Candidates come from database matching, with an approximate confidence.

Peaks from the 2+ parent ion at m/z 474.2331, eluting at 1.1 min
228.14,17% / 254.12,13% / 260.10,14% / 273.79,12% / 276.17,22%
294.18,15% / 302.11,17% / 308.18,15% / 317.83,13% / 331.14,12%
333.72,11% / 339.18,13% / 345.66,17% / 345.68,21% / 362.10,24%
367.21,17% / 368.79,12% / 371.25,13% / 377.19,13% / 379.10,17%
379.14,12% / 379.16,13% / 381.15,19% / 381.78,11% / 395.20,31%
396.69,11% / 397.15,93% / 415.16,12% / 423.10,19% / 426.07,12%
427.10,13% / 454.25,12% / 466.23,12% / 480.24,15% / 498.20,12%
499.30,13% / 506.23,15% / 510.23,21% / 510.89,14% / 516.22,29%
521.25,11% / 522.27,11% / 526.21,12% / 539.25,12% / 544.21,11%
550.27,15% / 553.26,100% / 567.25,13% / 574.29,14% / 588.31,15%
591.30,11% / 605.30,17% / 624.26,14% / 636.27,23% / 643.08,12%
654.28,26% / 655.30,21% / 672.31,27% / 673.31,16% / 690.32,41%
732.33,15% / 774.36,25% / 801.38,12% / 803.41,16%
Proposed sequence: SGIHSGDFK
Est. probability: 0.99
PTMs: none
Bonds covered: 6 of 8
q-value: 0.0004
Interpreted peaks:
y2-H2O	276.17
y2	294.18
y6²⁺	345.66
a4	367.21
b4-H2O	377.19
b4	395.20
HSGD internal	397.15
y4	466.23
b6-H2O	521.25
b6	539.25
y5	553.26
b7-H2O	636.27
b7	654.28
y6-H2O	672.31
y6	690.32
y7	803.41

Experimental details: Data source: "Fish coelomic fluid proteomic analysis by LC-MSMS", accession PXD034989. The digestion used trypsin. The mass spectrometer was timsTOF Pro.